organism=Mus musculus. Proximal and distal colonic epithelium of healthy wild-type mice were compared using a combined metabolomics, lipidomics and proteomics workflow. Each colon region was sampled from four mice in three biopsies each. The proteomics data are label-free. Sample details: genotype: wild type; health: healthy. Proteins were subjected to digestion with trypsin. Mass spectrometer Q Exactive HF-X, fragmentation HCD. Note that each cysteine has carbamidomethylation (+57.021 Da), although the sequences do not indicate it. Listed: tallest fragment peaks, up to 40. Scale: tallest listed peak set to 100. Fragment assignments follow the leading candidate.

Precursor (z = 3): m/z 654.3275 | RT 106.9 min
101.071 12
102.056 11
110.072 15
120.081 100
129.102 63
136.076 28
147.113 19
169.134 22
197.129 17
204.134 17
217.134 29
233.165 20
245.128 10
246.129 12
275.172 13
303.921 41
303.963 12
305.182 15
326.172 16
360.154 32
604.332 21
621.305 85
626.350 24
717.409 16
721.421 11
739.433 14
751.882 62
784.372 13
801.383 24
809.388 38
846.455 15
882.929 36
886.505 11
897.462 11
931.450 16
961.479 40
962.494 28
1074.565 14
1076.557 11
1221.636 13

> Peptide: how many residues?
17 residues.

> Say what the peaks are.
147.113: y1 +K, 204.134: y2 +G, 275.172: y3 +A, 801.383: y7, 1076.557: y9 +FK, 751.882: y13++, 809.388: y14++ +D, 882.929: y15++ +F, 931.450: y16++ +P, 621.305: y16+++, 197.129: b2 +VP, 129.102: y1-H2O, 169.134: a2, 217.134: internal-PF-CO, 245.128: internal-PF, 326.172: internal-DPL, 360.154: internal-PFD, 102.056: immonium E, 120.081: immonium F, 136.076: immonium Y

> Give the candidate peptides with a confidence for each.
VPFDPLDTFKSEFYAGK
Match probability: 0.99
Probably mixed in: EKAPSIIFIDELDAIGTK, charge 3, m/z 654.03; its peaks: 305.182: y3, 604.332: y6, 626.350: b6, 739.433: b7, 846.455: y8, 886.505: b8, 961.479: y9, 1074.565: y10, 1221.636: y11